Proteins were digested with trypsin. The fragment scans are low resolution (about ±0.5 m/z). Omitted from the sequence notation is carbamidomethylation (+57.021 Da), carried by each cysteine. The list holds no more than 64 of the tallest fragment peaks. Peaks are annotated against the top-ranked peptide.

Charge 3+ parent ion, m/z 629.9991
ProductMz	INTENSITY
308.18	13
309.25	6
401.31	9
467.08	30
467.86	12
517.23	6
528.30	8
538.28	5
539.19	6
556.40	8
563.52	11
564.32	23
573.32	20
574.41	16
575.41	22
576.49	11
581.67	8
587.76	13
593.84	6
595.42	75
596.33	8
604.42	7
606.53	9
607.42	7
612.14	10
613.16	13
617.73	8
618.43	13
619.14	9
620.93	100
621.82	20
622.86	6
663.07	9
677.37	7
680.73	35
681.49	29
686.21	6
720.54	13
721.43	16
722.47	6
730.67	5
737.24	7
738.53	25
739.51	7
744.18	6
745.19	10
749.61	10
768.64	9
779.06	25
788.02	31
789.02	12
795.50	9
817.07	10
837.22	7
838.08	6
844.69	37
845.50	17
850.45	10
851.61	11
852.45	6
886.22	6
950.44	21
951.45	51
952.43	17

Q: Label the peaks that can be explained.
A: y3 +PER = 401.31; y4 +Y = 564.32; y5 +I = 677.37; y11²⁺ = 680.73; y12²⁺ +D = 738.53; y13²⁺ +V = 788.02; y14²⁺ +I = 844.69; y14³⁺ = 563.52; b5 = 528.30; b8 +PKP = 850.45; b9 +T = 951.45; b11²⁺ +ME = 606.53; b12²⁺ +I = 663.07; b9 13C = 952.43

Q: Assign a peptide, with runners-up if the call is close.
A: VTIVDPKPTMEIYPER
Posterior probability: 99%

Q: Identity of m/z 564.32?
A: mz=564.32; ion=y4; description=the last 4 residues (YPER), charge 1+